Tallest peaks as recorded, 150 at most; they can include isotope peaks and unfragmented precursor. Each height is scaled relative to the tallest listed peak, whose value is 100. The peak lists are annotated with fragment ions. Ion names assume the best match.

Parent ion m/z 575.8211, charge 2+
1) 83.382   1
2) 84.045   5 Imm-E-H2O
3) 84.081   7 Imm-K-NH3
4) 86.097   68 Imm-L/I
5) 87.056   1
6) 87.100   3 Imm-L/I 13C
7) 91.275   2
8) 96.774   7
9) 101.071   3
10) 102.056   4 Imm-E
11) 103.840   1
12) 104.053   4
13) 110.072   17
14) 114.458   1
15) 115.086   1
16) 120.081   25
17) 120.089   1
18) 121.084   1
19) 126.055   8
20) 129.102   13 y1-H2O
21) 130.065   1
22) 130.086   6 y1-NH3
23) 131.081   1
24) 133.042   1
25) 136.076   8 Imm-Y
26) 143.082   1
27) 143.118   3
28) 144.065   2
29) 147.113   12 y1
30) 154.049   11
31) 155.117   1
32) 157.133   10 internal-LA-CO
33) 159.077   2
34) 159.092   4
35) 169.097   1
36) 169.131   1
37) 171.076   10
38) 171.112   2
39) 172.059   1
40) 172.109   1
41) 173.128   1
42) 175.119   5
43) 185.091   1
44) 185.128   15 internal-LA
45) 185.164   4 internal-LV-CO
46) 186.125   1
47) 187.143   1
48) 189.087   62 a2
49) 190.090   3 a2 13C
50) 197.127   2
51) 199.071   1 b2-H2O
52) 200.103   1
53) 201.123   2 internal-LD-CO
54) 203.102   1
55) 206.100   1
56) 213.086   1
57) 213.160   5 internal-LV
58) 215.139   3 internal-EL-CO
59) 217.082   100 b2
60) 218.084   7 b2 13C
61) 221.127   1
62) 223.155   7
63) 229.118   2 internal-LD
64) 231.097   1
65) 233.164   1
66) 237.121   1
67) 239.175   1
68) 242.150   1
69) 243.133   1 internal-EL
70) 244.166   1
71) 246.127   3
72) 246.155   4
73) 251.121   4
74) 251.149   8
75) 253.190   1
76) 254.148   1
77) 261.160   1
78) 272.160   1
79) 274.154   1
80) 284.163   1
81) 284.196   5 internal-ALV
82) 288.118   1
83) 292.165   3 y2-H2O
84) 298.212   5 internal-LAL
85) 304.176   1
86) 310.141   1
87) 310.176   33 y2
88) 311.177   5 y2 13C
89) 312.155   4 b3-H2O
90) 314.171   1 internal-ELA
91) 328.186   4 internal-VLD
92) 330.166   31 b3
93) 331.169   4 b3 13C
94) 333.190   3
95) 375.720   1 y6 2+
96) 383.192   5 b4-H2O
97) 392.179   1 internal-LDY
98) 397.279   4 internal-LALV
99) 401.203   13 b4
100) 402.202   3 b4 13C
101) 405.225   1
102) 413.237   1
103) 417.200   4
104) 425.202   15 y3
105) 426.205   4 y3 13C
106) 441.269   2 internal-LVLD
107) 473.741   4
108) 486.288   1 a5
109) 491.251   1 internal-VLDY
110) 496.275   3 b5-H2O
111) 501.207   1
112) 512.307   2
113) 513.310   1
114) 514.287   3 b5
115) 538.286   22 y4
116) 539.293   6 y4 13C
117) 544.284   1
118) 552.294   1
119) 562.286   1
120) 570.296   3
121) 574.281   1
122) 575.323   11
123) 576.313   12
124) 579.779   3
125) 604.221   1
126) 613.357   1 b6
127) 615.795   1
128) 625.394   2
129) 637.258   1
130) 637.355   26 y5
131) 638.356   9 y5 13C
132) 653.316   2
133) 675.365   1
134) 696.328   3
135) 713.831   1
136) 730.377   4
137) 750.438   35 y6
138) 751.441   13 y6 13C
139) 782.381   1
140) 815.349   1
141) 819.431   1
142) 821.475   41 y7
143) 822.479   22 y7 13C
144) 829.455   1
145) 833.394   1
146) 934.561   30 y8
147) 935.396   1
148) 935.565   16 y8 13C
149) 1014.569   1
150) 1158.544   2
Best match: SELALVLDYK [99%]
Modifications: none
Formula: C53H87N11O17
Theoretical neutral mass: 1149.6281 Da
Matched intensity: 74%
Bond coverage: 8 of 9
Peptide ends: one end was not made by the enzyme
Residues whose order the peaks leave open: S1-E2

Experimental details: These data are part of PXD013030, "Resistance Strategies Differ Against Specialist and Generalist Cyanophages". Proteins were proteolysed with trypsin. The fragmentation method was HCD, and the measurements were made on Q Exactive.